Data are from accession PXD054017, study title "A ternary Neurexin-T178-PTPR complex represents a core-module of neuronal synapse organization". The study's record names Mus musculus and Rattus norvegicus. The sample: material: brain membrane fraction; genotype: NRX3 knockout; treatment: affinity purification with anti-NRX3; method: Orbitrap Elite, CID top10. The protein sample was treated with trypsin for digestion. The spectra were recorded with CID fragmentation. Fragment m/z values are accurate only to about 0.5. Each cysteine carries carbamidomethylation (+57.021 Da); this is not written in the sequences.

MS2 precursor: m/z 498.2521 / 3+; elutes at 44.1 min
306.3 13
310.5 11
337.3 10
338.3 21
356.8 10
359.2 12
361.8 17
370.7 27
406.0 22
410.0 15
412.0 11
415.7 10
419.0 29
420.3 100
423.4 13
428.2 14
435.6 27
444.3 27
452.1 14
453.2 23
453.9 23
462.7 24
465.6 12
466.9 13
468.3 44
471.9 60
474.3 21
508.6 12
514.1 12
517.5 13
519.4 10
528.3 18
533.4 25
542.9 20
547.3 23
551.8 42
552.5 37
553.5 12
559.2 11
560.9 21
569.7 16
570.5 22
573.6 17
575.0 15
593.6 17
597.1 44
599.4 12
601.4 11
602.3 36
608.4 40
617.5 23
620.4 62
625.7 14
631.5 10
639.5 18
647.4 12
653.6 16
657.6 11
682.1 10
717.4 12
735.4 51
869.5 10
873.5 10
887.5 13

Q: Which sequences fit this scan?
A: QILSQSTDSLNMR
Conf.: 0.99

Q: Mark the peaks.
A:
y2	306.3
b3-H2O	337.3
y7^2	419.0
y3	420.3
b9-H2O^2	471.9
y4	533.4
y5	620.4
y6	735.4
b8	873.5

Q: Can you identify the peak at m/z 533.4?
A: The m/z 533.4 peak is y4, meaning the last 4 residues (LNMR), charge 1+.

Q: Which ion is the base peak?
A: m/z 420.3: y3, the last 3 residues (NMR), charge 1+.

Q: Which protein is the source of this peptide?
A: Rho guanine nucleotide exchange factor 2 (Arhgef2, Q60875, Mus musculus), residues 169 to 181; number of other genes with the same peptide: 2.